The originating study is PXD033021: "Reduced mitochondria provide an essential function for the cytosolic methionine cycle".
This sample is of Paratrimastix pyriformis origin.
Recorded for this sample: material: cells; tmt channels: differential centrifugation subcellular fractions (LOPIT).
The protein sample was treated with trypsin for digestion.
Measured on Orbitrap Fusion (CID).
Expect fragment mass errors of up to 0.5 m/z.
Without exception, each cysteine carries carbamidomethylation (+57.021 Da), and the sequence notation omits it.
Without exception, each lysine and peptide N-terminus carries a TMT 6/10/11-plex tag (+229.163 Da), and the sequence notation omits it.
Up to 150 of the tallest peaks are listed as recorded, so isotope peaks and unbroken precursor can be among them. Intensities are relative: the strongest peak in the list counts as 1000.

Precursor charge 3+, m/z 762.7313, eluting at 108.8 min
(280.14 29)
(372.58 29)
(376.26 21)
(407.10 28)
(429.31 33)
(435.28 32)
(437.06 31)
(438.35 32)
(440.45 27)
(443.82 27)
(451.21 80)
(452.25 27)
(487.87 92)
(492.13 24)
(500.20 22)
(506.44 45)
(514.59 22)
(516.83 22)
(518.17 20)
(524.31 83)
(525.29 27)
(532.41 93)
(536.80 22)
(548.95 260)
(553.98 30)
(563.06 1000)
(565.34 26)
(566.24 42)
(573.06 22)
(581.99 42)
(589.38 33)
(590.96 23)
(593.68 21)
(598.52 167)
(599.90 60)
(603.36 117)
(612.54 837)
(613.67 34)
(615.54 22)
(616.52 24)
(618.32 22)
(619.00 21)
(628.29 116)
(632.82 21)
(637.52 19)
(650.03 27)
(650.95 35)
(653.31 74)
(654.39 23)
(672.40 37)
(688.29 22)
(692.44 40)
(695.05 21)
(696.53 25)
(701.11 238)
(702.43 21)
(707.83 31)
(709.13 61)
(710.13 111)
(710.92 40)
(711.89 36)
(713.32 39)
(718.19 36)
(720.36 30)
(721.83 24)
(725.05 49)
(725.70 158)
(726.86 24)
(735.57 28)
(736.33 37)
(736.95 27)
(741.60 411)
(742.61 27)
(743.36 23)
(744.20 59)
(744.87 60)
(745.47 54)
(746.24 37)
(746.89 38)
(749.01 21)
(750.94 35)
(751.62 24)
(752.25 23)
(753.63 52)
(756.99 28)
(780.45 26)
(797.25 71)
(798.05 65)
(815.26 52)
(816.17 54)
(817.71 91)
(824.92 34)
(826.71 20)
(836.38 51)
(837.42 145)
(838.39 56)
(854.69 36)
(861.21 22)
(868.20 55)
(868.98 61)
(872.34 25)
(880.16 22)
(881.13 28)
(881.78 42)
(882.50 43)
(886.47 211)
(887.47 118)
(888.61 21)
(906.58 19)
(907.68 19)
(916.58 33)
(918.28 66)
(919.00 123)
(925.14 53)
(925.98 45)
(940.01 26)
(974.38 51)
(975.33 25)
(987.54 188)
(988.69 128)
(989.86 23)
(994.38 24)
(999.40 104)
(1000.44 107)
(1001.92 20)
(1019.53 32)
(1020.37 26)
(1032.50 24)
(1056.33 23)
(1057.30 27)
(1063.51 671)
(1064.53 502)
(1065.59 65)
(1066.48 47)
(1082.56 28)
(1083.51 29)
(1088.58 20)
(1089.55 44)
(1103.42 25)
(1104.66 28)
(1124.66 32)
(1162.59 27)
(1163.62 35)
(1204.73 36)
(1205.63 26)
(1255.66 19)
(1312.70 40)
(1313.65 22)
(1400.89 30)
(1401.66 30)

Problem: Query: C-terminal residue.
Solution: R, arginine.

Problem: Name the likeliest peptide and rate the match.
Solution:
1. AQWEAAPVTEHAISDYLR (secure)

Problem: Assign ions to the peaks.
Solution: 701.11 is y12++ | 886.47 is b6 | 725.70 is b11++ | 837.42 is y7 | 887.47 is b6 13C | 1000.44 is b16++ | 487.87 is y8++ | 817.71 is b13++ | 451.21 is y3 | 653.31 is y5 | 838.39 is y7 13C | 566.24 is y4 | 1312.70 is b10 | 429.31 is b2 | 1082.56 is b8 | 452.25 is y3 13C | 654.39 is y5 13C | 1313.65 is b10 13C

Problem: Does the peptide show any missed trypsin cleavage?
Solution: No.